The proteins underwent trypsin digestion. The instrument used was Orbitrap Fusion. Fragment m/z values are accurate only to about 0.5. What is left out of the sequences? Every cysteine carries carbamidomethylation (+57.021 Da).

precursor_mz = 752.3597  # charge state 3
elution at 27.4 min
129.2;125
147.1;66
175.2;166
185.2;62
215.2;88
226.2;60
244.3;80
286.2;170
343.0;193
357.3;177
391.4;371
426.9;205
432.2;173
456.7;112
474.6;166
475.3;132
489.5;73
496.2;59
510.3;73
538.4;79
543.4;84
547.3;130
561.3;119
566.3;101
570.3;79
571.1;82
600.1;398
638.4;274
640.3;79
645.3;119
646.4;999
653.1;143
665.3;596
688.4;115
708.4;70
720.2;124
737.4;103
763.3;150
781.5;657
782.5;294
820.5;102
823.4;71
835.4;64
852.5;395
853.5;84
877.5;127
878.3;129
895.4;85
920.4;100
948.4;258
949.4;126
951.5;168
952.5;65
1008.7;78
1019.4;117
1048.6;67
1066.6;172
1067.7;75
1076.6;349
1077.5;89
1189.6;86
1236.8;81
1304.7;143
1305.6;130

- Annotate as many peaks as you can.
  175.2 = y1 | 226.2 = b2-H2O | 244.3 = b2 | 343.0 = y6^2 | 357.3 = y3-H2O | 391.4 = y7^2 | 426.9 = y8^2 | 432.2 = y4 | 510.3 = b11^2 | 547.3 = y5 | 561.3 = b5 | 570.3 = b18^3 | 645.3 = y13-H2O^2 | 653.1 = b14^2 | 763.3 = b7 | 781.5 = y7 | 782.5 = y7 isotope | 820.5 = b8 | 835.4 = y8-NH3 | 852.5 = y8 | 853.5 = y8 isotope | 877.5 = b9 | 920.4 = a10 | 948.4 = b10 | 949.4 = b10 isotope | 951.5 = y9 | 952.5 = y9 isotope | 1019.4 = b11 | 1048.6 = y10-H2O | 1066.6 = y10 | 1067.7 = y10 isotope | 1076.6 = b12 | 1077.5 = b12 isotope | 1189.6 = b13 | 1236.8 = y12 | 1304.7 = b14 | 1305.6 = b14 isotope

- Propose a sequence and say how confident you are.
  #1 SRETSSDGGAAGIDVAPHDGTVR (0.99)

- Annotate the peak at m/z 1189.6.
  m/z 1189.6 = b13; the first 13 residues (SRETSSDGGAAGI), charge 1+.

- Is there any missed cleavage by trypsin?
  The chain stayed uncut after R2, which makes 1.

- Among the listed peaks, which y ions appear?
  y1, y4, y5, y6, y7, y8, y9, y10 and y12.

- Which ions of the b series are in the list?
  b2, b5, b7, b8, b9, b10, b11, b12, b13, b14 and b18.